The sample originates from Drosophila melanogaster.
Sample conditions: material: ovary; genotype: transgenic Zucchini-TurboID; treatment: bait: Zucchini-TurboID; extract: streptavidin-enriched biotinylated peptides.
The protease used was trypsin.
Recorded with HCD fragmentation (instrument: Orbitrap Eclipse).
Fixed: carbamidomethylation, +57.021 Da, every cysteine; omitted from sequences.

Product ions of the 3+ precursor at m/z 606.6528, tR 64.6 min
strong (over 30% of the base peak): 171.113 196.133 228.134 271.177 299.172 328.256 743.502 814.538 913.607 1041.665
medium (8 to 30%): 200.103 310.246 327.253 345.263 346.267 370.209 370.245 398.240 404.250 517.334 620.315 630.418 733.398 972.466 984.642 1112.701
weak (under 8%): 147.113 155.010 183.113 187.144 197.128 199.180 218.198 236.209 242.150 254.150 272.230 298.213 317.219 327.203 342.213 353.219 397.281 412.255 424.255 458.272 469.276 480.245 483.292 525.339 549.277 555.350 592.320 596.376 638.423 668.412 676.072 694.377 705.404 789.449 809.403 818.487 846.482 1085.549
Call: RSTGFALIYDTLDFAK
How sure: good
Could also be: none in contention
Elemental formula: C84H128N20O25; Theoretical neutral mass: 1816.9359 Da; Precursor mass error: +0.3 ppm; From protein: 40S ribosomal protein S24 (RpS24, Q9W229); Termini: one end was not made by the enzyme; Residues the ladder does not order: R1-F5, T11-L12, F14-A15
Peak annotations:
  147.113 y1
  183.113 y3 2+
  480.245 y4
  549.277 b5
  592.320 a6
  620.315 b6
  694.377 y6
  705.404 a7
  733.398 b7
  809.403 y7
  818.487 a8
  846.482 b8
  972.466 y8
  1085.549 y9